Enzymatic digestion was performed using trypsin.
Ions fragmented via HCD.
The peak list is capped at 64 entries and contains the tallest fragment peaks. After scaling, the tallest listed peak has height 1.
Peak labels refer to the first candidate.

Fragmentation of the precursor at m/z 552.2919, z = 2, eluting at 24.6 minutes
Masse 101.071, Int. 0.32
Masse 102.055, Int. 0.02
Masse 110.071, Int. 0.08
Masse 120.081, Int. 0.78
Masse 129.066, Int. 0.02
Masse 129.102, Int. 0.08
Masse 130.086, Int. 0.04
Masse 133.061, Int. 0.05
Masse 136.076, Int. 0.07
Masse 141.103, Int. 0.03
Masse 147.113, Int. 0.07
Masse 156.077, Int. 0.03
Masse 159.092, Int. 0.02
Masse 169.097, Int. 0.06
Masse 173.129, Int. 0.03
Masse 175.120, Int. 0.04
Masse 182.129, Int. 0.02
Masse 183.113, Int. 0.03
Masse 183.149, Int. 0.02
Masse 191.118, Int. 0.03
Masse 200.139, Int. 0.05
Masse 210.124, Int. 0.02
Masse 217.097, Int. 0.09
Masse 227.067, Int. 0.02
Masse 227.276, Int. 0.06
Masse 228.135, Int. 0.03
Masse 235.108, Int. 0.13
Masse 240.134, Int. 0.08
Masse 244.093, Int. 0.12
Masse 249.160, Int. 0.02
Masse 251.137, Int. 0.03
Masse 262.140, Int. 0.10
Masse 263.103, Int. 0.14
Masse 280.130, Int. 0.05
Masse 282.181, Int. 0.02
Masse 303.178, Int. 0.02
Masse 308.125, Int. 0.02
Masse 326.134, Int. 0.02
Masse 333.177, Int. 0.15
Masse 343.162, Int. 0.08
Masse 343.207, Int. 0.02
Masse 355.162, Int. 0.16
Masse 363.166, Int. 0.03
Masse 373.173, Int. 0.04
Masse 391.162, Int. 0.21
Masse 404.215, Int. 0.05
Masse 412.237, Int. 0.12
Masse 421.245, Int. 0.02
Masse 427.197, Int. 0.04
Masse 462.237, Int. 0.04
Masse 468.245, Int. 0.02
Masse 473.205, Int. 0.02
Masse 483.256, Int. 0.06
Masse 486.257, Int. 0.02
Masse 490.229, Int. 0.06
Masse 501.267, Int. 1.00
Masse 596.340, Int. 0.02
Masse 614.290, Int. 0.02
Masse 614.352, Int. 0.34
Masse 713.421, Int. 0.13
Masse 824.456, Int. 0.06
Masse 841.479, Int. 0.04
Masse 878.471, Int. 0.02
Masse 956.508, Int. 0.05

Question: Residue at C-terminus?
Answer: Lysine (K).

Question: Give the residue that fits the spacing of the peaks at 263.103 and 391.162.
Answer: Taking the difference yields 128.059, in agreement with glutamine (Q), residue mass 128.059.

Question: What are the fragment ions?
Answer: 147.11 is y1, 262.14 is y2, 333.18 is y3, 404.22 is y4, 501.27 is y5, 251.14 is y5 2+, 614.35 is y6, 713.42 is y7, 841.48 is y8, 421.25 is y8 2+, 956.51 is y9, 263.10 is b2, 391.16 is b3, 490.23 is b4, 129.10 is y1-H2O, 130.09 is y1-NH3, 483.26 is y5-H2O, 596.34 is y6-H2O, 824.46 is y8-NH3, 412.24 is y8-H2O 2+, 473.21 is b4-NH3, 235.11 is a2, 363.17 is a3, 462.24 is a4, 141.10 is PA-CO internal, 169.10 is PA internal, 200.14 is QV-CO internal, 228.14 is QV internal, 240.13 is PAA internal, 244.09 is DQ internal, 282.18 is IPA internal, 343.16 is DQV internal, 355.16 is PAAD internal, 101.07 is immonium Q, 120.08 is immonium F

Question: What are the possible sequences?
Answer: FDQVIPAADK, confident, 99%

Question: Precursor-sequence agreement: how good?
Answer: Error in ppm: +3.1 (calculated m/z 552.2902).